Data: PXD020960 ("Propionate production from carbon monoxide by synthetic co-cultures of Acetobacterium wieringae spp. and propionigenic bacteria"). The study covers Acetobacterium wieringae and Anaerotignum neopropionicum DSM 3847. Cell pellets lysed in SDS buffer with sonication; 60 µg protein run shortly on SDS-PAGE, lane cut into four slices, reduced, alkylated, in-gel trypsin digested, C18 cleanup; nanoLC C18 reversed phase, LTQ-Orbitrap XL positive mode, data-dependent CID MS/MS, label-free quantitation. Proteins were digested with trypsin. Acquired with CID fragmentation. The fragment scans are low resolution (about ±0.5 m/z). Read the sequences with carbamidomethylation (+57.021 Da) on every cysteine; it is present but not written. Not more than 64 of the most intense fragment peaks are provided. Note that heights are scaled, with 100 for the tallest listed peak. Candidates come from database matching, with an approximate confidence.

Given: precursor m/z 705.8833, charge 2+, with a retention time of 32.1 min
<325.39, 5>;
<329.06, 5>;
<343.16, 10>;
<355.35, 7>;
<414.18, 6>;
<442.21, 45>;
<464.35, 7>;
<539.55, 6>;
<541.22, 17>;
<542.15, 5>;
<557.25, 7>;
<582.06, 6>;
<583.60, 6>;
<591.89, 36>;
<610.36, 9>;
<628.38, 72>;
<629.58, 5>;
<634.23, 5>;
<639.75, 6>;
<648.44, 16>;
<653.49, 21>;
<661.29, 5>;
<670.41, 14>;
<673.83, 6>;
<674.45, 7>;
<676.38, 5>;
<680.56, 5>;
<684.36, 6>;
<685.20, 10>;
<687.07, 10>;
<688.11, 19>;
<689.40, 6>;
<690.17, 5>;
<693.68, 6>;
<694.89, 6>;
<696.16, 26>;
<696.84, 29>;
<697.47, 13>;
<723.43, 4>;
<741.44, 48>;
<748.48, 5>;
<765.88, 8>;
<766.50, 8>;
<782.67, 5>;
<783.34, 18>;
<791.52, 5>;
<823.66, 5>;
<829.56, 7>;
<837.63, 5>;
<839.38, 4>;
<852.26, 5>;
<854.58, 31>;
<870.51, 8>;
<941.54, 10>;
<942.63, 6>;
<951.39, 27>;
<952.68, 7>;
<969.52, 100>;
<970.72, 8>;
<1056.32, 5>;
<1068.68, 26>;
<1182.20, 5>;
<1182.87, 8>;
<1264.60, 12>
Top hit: DLNVDLLSVSAHK - almost certain
Modifications: none | Calculated mass: 1409.7514 Da | Explained intensity: 62% | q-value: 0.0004 | Protein: Cysteine desulfurase IscS (iscS_2, A0A1F2PHD2) | Protein's organism: Acetobacterium wieringae
Identified fragments:
  343.16 b3
  355.35 y3
  414.18 a4
  442.21 y4 or b4
  541.22 y5
  542.15 y5 13C
  557.25 b5
  591.89 y11 2+
  610.36 y6-H2O
  628.38 y6
  629.58 y6 13C
  648.44 y12 2+
  670.41 b6
  696.84 prec-H2O 2+
  723.43 y7-H2O
  741.44 y7
  783.34 b7
  854.58 y8
  870.51 b8
  941.54 a9
  969.52 y9
  1068.68 y10
  1264.60 b12